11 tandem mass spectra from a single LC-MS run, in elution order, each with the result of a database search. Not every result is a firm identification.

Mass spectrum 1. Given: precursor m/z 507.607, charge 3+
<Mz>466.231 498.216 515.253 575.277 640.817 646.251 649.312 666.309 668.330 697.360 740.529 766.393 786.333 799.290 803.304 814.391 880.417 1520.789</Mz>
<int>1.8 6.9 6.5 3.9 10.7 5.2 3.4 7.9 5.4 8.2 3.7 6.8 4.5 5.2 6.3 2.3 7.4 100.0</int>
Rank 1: KIEAAKDVAETMSK
Posterior probability: 0.60
Also possible: none found
Assigned peaks: 466.231 [y4+] | 666.309 [y6+] | 880.417 [y8+] | 1520.789 [parent+]

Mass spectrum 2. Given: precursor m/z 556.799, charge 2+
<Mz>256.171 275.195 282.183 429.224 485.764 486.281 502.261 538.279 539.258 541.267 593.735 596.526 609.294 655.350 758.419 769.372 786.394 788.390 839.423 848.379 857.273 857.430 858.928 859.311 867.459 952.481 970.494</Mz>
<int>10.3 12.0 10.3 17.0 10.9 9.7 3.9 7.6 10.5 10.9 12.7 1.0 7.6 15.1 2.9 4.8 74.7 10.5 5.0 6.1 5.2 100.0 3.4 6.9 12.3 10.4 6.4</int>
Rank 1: AALAMVH(+15.99)EVR
Posterior probability: 0.60
Also possible: AALAM(+15.99)VHEVR (confidence 0.35)
Assigned peaks, assuming the first: 655.350 [y5+] | 786.394 [y6+] | 857.430 [y7+] | 429.224 [y7++] | 485.764 [y8++] | 839.423 [b8+] | 538.279 [y4-H2O+] | 539.258 [y4-NH3+] | 769.372 [y6-NH3+]

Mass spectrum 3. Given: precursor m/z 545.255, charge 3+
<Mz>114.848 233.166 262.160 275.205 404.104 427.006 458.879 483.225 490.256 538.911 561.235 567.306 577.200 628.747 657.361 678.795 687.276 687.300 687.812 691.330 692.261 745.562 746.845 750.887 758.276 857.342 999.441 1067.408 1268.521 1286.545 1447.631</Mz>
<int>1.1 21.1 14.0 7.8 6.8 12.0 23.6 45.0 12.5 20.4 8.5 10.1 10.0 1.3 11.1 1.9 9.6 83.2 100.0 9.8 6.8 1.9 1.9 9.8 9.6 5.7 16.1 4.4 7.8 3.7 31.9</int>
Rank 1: FIPNYDAMDEYKK
Posterior probability: 0.90
Also possible: none found
PTMs: none
From protein: NADH dehydrogenase [ubiquinone] 1 beta subcomplex subunit 9 (CHLRE_11g467668v5, Q6UKY8)
Order not shown by the fragments: F1-I2, P3-Y5, D6-D9, E10-Y11
Assigned peaks: 275.205 [y2+] | 567.306 [y4+] | 999.441 [y8+] | 687.300 [y11++] | 678.795 [y11-NH3++] | 233.166 [a2+]

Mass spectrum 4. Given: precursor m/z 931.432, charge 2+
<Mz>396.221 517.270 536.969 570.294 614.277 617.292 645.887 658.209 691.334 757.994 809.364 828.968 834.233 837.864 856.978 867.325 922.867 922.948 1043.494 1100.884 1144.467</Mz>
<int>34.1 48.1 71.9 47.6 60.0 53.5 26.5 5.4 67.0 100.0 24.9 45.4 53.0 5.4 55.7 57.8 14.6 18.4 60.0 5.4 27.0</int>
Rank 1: VPMSQFEPHEYLNDR
Posterior probability: 0.60
Also possible: none found
Assigned peaks: 517.270 [y4+] | 809.364 [y6+] | 1043.494 [y8+]

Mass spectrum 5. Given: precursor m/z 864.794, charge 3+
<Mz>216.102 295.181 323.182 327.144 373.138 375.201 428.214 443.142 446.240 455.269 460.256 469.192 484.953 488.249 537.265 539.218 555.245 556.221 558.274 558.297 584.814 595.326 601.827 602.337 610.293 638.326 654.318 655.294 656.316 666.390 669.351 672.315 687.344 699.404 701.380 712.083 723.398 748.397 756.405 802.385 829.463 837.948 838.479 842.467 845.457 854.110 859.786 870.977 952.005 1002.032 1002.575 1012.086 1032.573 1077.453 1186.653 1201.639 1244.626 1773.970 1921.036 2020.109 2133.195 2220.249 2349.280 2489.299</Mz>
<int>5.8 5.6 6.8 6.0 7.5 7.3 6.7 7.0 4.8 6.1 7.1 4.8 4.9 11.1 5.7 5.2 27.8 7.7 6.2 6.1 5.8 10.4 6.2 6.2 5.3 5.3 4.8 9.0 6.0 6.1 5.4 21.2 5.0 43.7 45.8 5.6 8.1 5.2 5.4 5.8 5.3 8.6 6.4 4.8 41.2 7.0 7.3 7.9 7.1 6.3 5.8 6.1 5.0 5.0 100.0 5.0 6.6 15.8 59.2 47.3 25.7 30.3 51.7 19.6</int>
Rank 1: NEESLVFVQTDKPIYKPEQTVK
Posterior probability: 0.90
Also possible: none found
PTMs: none
From protein: Alpha-2-macroglobulin (A2M, Q7SIH1)
Order not shown by the fragments: N1-E2, Q9-T10, D11-Y15, P17-K22
Assigned peaks: 701.380 [y6+] | 829.463 [y7+] | 723.398 [y12++] | 837.948 [y14++] | 1773.970 [y15+] | 1921.036 [y16+] | 2020.109 [y17+] | 2133.195 [y18+] | 2220.249 [y19+] | 2349.280 [y20+] | 373.138 [b3+] | 672.315 [b6+] | 952.005 [y16-H2O++] | 1002.032 [y17-NH3++] | 443.142 [b4-NH3+] | 555.245 [b5-H2O+] | 556.221 [b5-NH3+] | 654.318 [b6-H2O+] | 655.294 [b6-NH3+] | 687.344 [b12-NH3++] | 216.102 [a2+] | 375.201 [internal FVQ]

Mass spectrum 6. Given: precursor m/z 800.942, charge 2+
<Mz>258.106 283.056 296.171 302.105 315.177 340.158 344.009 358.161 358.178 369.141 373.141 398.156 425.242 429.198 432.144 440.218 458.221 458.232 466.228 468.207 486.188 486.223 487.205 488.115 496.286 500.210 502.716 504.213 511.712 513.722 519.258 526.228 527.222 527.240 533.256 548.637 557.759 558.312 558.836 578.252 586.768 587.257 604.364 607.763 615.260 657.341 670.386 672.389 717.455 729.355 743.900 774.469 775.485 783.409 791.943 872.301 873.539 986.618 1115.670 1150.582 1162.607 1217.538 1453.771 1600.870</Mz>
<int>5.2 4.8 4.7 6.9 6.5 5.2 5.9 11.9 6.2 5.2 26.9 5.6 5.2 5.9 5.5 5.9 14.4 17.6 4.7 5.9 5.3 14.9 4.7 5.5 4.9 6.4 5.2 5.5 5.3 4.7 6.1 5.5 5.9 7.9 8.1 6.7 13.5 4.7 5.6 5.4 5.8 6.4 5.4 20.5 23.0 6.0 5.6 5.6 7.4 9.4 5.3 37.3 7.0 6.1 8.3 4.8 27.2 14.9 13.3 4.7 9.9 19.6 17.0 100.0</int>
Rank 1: AGEDIEIVGLKDTIK
Posterior probability: 0.99
Also possible: none found
PTMs: none
From protein: Elongation factor Tu (CHLRE_06g259150v5, A0A2K3DML6)
Order not shown by the fragments: A1-E3, K11-K15
Assigned peaks: 604.364 [y5+] | 717.455 [y6+] | 774.469 [y7+] | 873.539 [y8+] | 986.618 [y9+] | 1115.670 [y10+] | 672.389 [y12++] | 258.106 [b3+] | 373.141 [b4+] | 486.223 [b5+] | 615.260 [b6+] | 468.207 [b5-H2O+] | 458.221 [a5+] | 791.943 [parent-H2O++] | 1600.870 [parent+] | 358.161 [internal EDI] | 487.205 [internal EDIE]

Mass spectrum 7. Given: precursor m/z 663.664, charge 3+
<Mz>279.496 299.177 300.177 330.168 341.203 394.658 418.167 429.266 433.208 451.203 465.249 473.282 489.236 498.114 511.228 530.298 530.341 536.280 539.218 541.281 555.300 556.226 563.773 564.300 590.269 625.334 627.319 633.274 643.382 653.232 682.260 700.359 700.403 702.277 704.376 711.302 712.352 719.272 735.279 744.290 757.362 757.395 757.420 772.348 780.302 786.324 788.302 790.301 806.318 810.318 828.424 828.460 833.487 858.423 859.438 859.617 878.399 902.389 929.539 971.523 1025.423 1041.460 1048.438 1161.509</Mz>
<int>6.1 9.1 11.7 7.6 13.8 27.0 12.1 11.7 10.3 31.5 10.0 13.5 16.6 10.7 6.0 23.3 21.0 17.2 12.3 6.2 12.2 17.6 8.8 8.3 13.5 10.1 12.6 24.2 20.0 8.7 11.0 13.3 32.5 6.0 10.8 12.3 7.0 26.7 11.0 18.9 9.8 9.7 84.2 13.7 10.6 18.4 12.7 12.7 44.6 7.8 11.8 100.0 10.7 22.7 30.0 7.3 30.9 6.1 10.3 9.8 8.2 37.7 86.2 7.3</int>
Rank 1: HAMDTYSLEIAGGLGPTAGK
Posterior probability: 0.90
Also possible: none found
PTMs: none
From protein: alanine--glyoxylate transaminase (CHLRE_06g294650v5, A8JFJ2)
Order not shown by the fragments: H1-T5, L8-E9, G15-K20
Assigned peaks: 530.298 [y6+] | 643.382 [y7+] | 700.403 [y8+] | 757.420 [y9+] | 828.460 [y10+] | 556.226 [b5+] | 719.272 [b6+] | 806.318 [b7+] | 1048.438 [b9+] | 1161.509 [b10+] | 788.302 [b7-H2O+] | 394.658 [b7-H2O++] | 451.203 [b8-H2O++] | 330.168 [internal SLE]

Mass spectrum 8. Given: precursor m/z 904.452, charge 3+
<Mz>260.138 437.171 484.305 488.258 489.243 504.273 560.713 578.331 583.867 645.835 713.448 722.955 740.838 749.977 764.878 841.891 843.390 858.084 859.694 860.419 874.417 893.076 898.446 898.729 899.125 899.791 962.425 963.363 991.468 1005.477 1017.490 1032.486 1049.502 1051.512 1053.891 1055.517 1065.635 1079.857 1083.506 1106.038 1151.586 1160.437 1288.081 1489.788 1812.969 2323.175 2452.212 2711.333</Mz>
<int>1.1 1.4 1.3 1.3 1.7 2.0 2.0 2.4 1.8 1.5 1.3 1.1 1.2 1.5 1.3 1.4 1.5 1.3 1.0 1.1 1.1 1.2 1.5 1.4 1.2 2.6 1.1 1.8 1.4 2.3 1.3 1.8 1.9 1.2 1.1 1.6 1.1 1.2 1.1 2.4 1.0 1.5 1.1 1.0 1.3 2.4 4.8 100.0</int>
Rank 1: MKELLSMEEMNTKDTSLDQLLNK
Posterior probability: 0.60
Also possible: none found
Assigned peaks: 1489.788 [y13+] | 1005.477 [y17++] | 2323.175 [y20+] | 2452.212 [y21+] | 260.138 [b2+] | 991.468 [b17++] | 898.446 [parent-H2O+++] | 2711.333 [parent+]

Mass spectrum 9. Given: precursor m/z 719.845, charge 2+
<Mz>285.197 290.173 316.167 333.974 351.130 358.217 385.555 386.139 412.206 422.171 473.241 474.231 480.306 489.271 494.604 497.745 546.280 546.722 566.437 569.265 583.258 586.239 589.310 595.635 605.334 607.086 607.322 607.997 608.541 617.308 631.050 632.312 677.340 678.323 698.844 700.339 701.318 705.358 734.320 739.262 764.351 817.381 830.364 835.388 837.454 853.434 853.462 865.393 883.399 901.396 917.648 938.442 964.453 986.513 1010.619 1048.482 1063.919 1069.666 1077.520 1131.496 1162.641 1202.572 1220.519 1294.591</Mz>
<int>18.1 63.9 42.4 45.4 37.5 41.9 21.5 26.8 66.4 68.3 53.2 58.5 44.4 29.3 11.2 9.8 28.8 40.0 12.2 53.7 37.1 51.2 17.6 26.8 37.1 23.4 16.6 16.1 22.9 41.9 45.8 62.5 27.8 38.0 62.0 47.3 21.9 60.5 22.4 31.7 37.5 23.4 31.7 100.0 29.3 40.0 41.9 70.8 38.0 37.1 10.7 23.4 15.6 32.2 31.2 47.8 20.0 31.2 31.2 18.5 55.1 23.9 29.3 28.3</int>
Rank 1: EGQAAEPFAFTASL
Posterior probability: 0.90
Also possible: none found
PTMs: none
From protein: Isochorismatase-like domain-containing protein (CHLRE_09g403034v5, A0A2K3DF63)
Order not shown by the fragments: E1-E6, P7-F8, A12-L14
Assigned peaks: 290.173 [y3+] | 853.434 [y8+] | 586.239 [b6+] | 830.364 [b8+] | 901.396 [b9+] | 1048.482 [b10+] | 964.453 [y9-H2O+] | 883.399 [b9-H2O+] | 1131.496 [b11-H2O+]

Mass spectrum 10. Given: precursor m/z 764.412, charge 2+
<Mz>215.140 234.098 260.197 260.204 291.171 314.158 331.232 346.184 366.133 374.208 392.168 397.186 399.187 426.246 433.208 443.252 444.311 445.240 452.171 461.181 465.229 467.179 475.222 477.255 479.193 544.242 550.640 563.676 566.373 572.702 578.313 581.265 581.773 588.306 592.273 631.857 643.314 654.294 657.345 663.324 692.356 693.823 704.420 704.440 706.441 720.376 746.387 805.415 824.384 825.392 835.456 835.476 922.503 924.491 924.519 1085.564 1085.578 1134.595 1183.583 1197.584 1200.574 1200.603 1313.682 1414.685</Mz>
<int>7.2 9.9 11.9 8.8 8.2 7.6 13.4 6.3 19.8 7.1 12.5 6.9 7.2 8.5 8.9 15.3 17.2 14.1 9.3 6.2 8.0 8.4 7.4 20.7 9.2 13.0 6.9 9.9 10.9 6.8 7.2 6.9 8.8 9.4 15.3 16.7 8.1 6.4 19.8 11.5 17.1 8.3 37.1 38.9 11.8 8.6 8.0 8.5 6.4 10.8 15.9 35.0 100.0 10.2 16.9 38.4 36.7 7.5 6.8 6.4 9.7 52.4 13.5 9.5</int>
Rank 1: LTLDYSMPYLALK
Posterior probability: 0.99
Also possible: none found
PTMs: none
From protein: Uncharacterized protein (CHLRE_05g241950v5, A8I528)
Order not shown by the fragments: L1-T2, P8-Y9, L12-K13
Assigned peaks: 260.197 [y2+] | 331.232 [y3+] | 444.311 [y4+] | 704.440 [y6+] | 835.476 [y7+] | 922.503 [y8+] | 1085.564 [y9+] | 1200.603 [y10+] | 1313.682 [y11+] | 657.345 [y11++] | 215.140 [b2+] | 443.252 [b4+] | 824.384 [b7+] | 1197.584 [b10+] | 1183.583 [y10-NH3+] | 588.306 [b5-H2O+] | 366.133 [internal DYS] | 374.208 [internal PYL] | 479.193 [internal YSMP]

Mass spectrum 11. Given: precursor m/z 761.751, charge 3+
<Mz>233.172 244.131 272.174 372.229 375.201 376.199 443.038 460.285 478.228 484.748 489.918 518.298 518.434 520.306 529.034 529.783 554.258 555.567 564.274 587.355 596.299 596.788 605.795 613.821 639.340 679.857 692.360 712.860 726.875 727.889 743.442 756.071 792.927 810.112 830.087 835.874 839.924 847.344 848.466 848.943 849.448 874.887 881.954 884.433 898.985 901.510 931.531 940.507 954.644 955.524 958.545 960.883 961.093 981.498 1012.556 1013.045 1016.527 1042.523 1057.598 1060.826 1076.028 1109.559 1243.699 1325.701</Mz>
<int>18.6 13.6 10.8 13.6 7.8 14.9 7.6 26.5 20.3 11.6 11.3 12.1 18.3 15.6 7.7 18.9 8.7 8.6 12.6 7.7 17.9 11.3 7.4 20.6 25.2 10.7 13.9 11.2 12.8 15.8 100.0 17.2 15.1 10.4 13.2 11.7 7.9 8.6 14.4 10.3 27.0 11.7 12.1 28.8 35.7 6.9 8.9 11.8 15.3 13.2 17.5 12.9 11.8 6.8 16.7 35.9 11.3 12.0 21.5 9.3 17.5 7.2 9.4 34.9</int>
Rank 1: FLNIVNAMHSVVGSAPLSAISR
Posterior probability: 0.90
Also possible: none found
PTMs: none
From protein: D-lactate dehydrogenase (cytochrome) (CHLRE_06g288700v5, A8J2E9)
Order not shown by the fragments: F1-N3, I4-V5, N6-H9, S10-V11, S14-A15, P16-R22
Assigned peaks: 743.442 [y7+] | 901.510 [y9+] | 1057.598 [y11+] | 1243.699 [y13+] | 848.943 [y17++] | 375.201 [b3+] | 587.355 [b5+] | 613.821 [b11++] | 1325.701 [b12+] | 1109.559 [b10-H2O+] | 726.875 [b14-NH3++] | 756.071 [parent-NH3+++] | 244.131 [internal VGS]

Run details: Biological source: Chlamydomonas reinhardtii. Conditions of this sample: material: purified mitochondria; extract: immunoprecipitation eluate. Protein digestion was performed with trypsin. Run on Q Exactive.